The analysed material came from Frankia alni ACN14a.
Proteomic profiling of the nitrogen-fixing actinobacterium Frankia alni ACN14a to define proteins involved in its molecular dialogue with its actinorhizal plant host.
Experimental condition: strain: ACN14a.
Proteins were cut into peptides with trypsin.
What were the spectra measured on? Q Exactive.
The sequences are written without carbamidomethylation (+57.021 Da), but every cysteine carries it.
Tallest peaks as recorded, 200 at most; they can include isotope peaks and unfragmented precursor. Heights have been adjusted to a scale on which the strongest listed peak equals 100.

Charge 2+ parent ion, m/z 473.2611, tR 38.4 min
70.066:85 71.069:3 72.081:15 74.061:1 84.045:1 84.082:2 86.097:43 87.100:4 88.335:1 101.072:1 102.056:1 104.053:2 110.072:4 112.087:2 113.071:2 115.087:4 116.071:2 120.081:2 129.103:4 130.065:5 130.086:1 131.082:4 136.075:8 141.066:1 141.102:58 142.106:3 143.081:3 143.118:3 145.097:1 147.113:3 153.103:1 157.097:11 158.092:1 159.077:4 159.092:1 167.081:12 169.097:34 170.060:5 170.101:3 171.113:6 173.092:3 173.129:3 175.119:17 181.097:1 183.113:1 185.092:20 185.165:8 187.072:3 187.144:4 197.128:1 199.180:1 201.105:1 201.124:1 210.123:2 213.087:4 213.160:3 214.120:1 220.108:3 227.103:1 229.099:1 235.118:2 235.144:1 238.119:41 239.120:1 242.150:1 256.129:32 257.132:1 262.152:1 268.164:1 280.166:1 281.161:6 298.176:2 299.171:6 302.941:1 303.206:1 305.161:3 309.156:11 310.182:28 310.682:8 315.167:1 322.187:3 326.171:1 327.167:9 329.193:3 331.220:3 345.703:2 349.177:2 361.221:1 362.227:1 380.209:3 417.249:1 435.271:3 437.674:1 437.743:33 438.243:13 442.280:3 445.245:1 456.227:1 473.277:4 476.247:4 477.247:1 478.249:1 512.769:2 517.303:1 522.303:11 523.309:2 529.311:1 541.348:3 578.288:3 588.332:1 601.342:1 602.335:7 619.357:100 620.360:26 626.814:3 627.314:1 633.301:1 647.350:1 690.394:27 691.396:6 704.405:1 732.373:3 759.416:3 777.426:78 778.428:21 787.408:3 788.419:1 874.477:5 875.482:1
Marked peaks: 175.12: y1 +R, 322.19: y2 +F, 435.27: y3 +L, 522.30: y4 +S, 619.36: y5 +P, 310.18: y5^2, 690.39: y6 +A, 345.70: y6^2, 777.43: y7 +S, 874.48: y8 +P, 437.74: y8^2, 169.10: b2 +AP, 256.13: b3 +S, 327.17: b4 +A, 158.09: y1-NH3, 305.16: y2-NH3, 601.34: y5-H2O, 602.34: y5-NH3, 759.42: y7-H2O, 380.21: y7-H2O^2, 238.12: b3-H2O, 309.16: b4-H2O, 141.10: a2, 299.17: a4, 131.08: int SA-CO, 141.07: int SA-H2O, 157.10: int PS-CO, 159.08: int SA, 167.08: int PS-H2O, 173.13: int SL-CO, 183.11: int SL-H2O, 185.09: int PS, 201.12: int SL, 280.17: int PSL-H2O, 298.18: int PSL, 445.25: int PSLF, 70.07: P immonium, 86.10: L/I immonium, 112.09: R-NH3 immonium, 120.08: F immonium, 71.07: P immonium 13C, 87.10: L/I immonium 13C, 142.11: a2 13C, 170.10: b2 13C, 239.12: b3-H2O 13C, 257.13: b3 13C, 310.68: y5^2 13C, 438.24: y8^2 13C, 523.31: y4 13C, 620.36: y5 13C, 691.40: y6 13C, 778.43: y7 13C, 875.48: y8 13C
Top candidate: APSAPSLFR (0.99)
PTMs: none | Formula: C43H68N12O12 | Calculated mass: 944.5080 Da | Precursor mass error: -0.3 ppm | Intensity explained: 82% | Bond coverage: 8 of 8 | Protein match: Polysaccharide chain length determinant N-terminal domain-containing protein (FRAAL6249, Q0RCF3) | Protein positions: 14-22 | Taxon: Frankia alni | Precursor neutral mass: 944.508 Da | Order not fixed by the main ion series: none